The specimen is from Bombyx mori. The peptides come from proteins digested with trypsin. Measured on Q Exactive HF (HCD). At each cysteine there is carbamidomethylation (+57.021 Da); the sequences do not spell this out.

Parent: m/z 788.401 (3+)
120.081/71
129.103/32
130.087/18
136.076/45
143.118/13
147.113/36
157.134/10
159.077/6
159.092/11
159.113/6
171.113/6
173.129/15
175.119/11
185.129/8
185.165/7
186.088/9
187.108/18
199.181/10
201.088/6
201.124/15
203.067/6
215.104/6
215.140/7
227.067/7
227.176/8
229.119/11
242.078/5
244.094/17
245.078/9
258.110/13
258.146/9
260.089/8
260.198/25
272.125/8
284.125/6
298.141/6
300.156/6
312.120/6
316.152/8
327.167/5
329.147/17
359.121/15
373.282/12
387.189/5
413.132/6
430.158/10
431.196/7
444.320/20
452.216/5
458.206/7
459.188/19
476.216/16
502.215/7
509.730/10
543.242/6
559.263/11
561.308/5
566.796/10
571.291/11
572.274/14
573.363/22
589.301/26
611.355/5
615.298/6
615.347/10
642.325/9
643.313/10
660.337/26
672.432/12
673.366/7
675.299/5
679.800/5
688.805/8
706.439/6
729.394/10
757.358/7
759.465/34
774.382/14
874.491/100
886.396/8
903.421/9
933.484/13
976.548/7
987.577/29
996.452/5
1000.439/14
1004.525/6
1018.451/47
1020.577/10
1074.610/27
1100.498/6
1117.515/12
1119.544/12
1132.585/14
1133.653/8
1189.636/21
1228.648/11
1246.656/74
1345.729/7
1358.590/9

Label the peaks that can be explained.
- y_1+, 147.113
- y_2+, 260.198
- y_3+, 373.282
- y_4+, 444.320
- y_5+, 573.363
- y_6+, 672.432
- y_7+, 759.465
- y_8+, 874.491
- y_9+, 987.577
- y_10+, 1074.610
- y_11+, 1189.636
- y_12+, 1246.656
- y_13+, 1345.729
- y_13++, 673.366
- b_2+, 258.110
- b_3+, 329.147
- b_4+, 476.216
- b_5+, 589.301
- b_6+, 660.337
- b_7+, 774.382
- b_8+, 903.421
- b_9+, 1018.451
- b_10+, 1117.515
- y_1-H2O+, 129.103
- y_1-NH3+, 130.087
- y_12-H2O+, 1228.648
- b_3-NH3+, 312.120
- b_4-H2O+, 458.206
- b_4-NH3+, 459.188
- b_5-H2O+, 571.291
- b_5-NH3+, 572.274
- b_6-H2O+, 642.325
- b_6-NH3+, 643.313
- b_7-NH3+, 757.358
- b_8-NH3+, 886.396
- b_9-H2O+, 1000.439
- b_10-NH3+, 1100.498
- b_13-H2O+, 1358.590
- a_5+, 561.308
- int(LA-CO), 157.134
- int(SV-CO), 159.113
- int(SL-CO), 173.129
- int(LA), 185.129
- int(AN), 186.088
- int(SV), 187.108
- int(LL-CO), 199.181
- int(EA), 201.088
- int(SL), 201.124
- int(DS), 203.067
- int(DV), 215.104
- int(ED-H2O), 227.067
- int(LL), 227.176
- int(LD), 229.119
- int(GDS-H2O), 242.078
- int(NE), 244.094
- int(ED), 245.078
- int(GDS), 260.089
- int(DVG), 272.125
- int(DSL-H2O), 298.141
- int(VEA), 300.156
- int(DSL), 316.152
- int(NED), 359.121
- int(SVEA), 387.189
- int(ANED), 430.158
- Imm-F, 120.081

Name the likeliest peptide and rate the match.
QEAFLANEDVGDSLDSVEALLK
Reliability: near certain
Other candidates: n/a

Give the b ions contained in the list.
b2, b3, b4, b5, b6, b7, b8, b9 and b10.